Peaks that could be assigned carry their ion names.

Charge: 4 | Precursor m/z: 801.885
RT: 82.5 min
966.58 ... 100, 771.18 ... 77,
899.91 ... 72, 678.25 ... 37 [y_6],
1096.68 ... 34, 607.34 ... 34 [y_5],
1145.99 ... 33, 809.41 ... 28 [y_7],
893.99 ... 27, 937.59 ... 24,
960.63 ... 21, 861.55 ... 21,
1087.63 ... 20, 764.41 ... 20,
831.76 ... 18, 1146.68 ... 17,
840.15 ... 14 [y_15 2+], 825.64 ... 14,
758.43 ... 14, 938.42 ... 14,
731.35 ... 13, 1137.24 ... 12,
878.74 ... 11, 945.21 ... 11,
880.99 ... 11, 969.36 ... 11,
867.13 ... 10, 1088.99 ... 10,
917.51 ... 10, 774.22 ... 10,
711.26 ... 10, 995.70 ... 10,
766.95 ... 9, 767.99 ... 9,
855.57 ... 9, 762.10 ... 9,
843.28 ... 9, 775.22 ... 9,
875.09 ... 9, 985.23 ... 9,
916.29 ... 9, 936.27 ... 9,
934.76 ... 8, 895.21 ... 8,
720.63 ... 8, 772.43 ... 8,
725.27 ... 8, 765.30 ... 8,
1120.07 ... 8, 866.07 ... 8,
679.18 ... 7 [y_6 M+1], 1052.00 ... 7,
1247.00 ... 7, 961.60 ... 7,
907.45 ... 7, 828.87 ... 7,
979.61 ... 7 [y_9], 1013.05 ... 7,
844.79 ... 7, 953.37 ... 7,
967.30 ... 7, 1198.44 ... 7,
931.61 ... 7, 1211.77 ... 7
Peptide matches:
  [+57.0215]-SDSLDTDSSMDTTLILKDTEAVMAFLEAK	0.10
  SDSLD[+57.0215]TDSSMDTTLILKDTEAVMAFLEAK	0.05
  SDSLDTD[+57.0215]SSMDTTLILKDTEAVMAFLEAK	0.05
  SD[+57.0215]SLDTDSSMDTTLILKDTEAVMAFLEAK	0.05
  something else	0.75
Observed mass: 3203.511 Da

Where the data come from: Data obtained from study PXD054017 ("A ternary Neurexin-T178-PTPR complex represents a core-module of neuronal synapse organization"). The study's record names Mus musculus and Rattus norvegicus. The sample: material: brain membrane fraction; treatment: affinity purification with anti-GBRG2; method: Orbitrap Elite, CID top10. Cleaved with trypsin. Tandem mass spectra were obtained by CID. Fragments were measured at unit resolution, so match them within 0.5 m/z.